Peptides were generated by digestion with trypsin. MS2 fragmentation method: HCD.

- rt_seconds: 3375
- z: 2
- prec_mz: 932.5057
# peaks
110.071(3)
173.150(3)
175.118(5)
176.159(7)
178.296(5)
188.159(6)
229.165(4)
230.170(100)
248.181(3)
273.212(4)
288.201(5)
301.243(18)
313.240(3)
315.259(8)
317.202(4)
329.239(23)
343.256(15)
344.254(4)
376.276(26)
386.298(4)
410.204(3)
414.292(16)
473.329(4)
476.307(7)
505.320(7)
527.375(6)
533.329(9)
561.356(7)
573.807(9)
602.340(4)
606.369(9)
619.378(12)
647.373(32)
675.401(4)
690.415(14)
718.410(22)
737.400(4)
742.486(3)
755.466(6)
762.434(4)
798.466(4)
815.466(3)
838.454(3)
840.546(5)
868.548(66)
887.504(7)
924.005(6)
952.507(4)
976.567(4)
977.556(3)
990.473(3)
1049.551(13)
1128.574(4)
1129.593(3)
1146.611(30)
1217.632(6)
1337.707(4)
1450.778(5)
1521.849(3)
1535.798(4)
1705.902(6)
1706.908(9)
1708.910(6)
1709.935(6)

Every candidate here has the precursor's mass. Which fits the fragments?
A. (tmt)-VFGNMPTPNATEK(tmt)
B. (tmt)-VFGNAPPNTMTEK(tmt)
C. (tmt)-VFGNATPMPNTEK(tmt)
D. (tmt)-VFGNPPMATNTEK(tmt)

B, peptide (tmt)-VFGNAPPNTMTEK(tmt).

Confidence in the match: 99%
Peak annotations:
mz,ion
230.170,intact tag
301.243,a1
329.239,b1
376.276,y1
410.204,PPNT internal
476.307,b2
505.320,y2
533.329,b3
573.807,y8++
606.369,y3
619.378,a4
647.373,b4
690.415,a5
718.410,b5
737.400,y4
815.466,b6
838.454,y5
924.005,parent-NH3++
952.507,y6
1049.551,y7
1129.593,y8-NH3
1146.611,y8
1217.632,y9
1535.798,y12